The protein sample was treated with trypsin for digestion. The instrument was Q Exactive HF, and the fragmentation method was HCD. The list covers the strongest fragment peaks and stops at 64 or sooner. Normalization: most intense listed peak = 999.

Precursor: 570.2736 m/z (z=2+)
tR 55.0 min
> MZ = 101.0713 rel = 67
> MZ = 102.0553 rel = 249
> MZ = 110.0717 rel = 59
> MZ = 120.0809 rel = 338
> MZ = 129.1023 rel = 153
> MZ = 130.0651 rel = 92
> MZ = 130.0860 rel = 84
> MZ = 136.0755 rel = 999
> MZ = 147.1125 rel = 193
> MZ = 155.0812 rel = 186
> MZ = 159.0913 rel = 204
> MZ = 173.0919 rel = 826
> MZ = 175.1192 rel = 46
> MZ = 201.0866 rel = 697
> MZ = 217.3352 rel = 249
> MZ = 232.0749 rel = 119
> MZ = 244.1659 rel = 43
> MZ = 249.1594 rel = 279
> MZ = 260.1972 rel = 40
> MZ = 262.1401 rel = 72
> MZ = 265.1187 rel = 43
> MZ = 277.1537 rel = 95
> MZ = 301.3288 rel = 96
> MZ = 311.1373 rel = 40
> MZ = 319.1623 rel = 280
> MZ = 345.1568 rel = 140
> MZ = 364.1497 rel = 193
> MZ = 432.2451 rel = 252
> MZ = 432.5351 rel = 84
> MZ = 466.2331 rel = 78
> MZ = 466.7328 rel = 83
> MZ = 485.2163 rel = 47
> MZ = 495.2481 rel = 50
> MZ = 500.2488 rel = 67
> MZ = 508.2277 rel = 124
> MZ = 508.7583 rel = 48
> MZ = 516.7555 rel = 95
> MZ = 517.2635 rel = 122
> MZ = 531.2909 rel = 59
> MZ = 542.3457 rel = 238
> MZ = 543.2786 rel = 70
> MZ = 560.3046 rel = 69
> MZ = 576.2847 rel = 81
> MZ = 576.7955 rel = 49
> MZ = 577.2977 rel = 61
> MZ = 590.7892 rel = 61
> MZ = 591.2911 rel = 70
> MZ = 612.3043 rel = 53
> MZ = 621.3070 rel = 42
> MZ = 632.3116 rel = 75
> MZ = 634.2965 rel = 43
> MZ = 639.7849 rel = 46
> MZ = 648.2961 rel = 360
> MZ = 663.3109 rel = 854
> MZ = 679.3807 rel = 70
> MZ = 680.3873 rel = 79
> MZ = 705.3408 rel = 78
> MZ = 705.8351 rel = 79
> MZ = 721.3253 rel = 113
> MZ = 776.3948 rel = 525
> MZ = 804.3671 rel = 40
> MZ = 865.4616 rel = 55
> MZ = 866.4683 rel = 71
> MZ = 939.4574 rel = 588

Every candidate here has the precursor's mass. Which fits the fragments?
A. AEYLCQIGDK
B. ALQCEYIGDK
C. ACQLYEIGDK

The answer is AEYLCQIGDK, option A. Matches among the b and y ions: 10 for A, 4 for B and 4 for C.

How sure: 0.99
Ions assigned: 147.1125: y1; 262.1401: y2; 319.1623: y3; 432.2451: y4; 560.3046: y5; 663.3109: y6; 776.3948: y7; 939.4574: y8; 201.0866: b2; 364.1497: b3; 129.1023: y1-H2O; 130.0860: y1-NH3; 543.2786: y5-NH3; 173.0919: a2; 232.0749: int CQ; 249.1594: int YL-CO; 277.1537: int YL; 345.1568: int LCQ; 101.0713: immonium Q; 102.0553: immonium E; 136.0755: immonium Y